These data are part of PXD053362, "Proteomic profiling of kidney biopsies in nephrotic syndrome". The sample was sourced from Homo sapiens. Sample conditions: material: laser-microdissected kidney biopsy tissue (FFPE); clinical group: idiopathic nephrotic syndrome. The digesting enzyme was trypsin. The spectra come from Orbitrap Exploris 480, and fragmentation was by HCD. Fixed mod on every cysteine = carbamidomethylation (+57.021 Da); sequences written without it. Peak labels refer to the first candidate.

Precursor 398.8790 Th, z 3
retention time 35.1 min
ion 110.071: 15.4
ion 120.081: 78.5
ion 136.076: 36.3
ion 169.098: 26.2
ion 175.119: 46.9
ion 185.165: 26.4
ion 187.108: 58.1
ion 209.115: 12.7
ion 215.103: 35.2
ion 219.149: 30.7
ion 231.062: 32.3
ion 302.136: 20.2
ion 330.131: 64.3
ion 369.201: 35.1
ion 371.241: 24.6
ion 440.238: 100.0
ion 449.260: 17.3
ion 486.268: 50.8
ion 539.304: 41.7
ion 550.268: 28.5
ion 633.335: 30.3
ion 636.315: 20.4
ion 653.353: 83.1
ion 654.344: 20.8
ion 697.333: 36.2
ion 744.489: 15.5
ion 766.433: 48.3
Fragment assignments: {"175.12": "y1", "369.20": "y3", "440.24": "y4", "539.30": "y5", "653.35": "y6", "766.43": "y7", "215.10": "b2", "330.13": "b3", "636.32": "y6-17", "187.11": "a2", "302.14": "a3", "231.06": "int. DD", "110.07": "immonium H"}
First choice: VDDVINVAGHR (high)
Chemical formula: C50H83N17O17 | Calculated monoisotopic mass: 1193.6153 Da | Precursor mass error: -0.1 ppm | Explained intensity: 58% | Bond coverage: 8 of 10 | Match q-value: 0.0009 | Protein match: Acyl-CoA synthetase short-chain family member 3, mitochondrial (ACSS3, Q9H6R3) | Position in protein: 555-565